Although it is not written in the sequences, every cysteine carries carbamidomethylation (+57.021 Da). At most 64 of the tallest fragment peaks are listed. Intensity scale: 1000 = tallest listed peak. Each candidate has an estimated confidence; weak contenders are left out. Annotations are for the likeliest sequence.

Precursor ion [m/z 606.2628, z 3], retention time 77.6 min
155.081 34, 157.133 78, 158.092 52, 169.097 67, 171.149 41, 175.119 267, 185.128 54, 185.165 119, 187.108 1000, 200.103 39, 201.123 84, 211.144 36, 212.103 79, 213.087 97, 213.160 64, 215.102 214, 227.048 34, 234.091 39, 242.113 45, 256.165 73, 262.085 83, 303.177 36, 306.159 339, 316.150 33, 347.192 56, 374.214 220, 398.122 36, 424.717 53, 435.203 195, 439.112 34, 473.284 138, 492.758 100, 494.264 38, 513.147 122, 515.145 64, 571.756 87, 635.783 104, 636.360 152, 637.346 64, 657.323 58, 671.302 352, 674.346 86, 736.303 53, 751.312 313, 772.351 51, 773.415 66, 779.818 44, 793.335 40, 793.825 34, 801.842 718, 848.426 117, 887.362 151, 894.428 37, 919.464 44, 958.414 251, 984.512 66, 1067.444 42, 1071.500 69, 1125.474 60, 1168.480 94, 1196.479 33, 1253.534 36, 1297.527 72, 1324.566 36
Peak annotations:
| m/z | ion |
|---|---|
| 158.092 | y1-NH3 |
| 175.119 | y1 |
| 187.108 | a2 |
| 200.103 | int(AQ) |
| 201.123 | int(VT) |
| 215.102 | b2 |
| 234.091 | int(TC-CO) |
| 262.085 | int(TC) |
| 306.159 | y2 |
| 316.150 | b3 |
| 435.203 | y3 |
| 571.756 | y8²⁺ |
| 635.783 | y9²⁺ |
| 671.302 | y10²⁺ |
| 736.303 | y5 |
| 751.312 | y11²⁺ |
| 793.335 | y12-NH3²⁺ |
| 801.842 | y12²⁺ |
| 1125.474 | y8-NH3 |
| 1253.534 | y9-NH3 |
| 1324.566 | y10-NH3 |
Candidate: DVTCAQSYRWDEMR
Match confidence: 99%
Next best: none in contention
Modified residues: only the fixed ones; Calculated monoisotopic mass: 1815.7669 Da; Cleavages seen: 9 of 13; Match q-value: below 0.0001; Residues the ladder does not order: D1-V2, S7-R9, W10-D11

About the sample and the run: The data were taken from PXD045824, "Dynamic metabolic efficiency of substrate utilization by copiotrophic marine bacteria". Species in the dataset: Alteromonas macleodii and Ruegeria pomeroyi DSS-3. Recorded for this sample: strain: DSS-3; material: cells; medium: acetate. Protein digestion was performed with trypsin. Mass spectrometer: Orbitrap Fusion.